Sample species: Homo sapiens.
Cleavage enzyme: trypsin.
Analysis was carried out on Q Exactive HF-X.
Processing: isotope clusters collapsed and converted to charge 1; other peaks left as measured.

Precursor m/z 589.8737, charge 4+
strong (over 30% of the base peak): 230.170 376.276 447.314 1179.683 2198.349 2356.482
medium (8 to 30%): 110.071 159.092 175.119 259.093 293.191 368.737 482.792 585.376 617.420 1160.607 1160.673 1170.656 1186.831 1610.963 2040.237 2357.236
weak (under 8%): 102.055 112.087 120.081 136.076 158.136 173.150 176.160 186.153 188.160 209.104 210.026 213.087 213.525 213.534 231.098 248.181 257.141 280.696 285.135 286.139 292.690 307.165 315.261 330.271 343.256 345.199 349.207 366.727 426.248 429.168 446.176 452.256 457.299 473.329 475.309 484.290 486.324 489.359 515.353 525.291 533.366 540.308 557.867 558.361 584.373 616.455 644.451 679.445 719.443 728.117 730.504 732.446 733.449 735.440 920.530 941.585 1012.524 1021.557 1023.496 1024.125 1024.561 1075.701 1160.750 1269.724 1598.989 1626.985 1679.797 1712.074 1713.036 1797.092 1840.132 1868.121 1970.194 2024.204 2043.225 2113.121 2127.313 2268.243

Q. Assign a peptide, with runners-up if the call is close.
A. [+229.1629]-GK[+229.1629]PAENDVK[+229.1629]LGALK[+229.1629] [near certain]

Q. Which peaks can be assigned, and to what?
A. {"imm E": 102.055, "whole tag": 230.170, "y1": 376.276, "y2": 489.359, "parent-18^4+": 585.376, "a2": 616.455, "y4": 617.420, "b2": 644.451, "y5": 730.504, "b5": 941.585, "b7": 1170.656, "y7": 1186.831, "b8": 1269.724, "a9": 1598.989, "b9": 1626.985, "y12": 1713.036, "b11": 1797.092, "a12": 1840.132, "b12": 1868.121, "parent": 2356.482}

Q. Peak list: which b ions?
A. b2, b5, b7, b8, b9, b11 and b12.

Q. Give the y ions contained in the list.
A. y1, y2, y4, y5, y7 and y12.

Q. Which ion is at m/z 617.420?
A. The m/z 617.420 peak is y4, meaning the last 4 residues (GALK), charge 1+.

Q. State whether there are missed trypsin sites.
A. Missed sites: 1, after K9.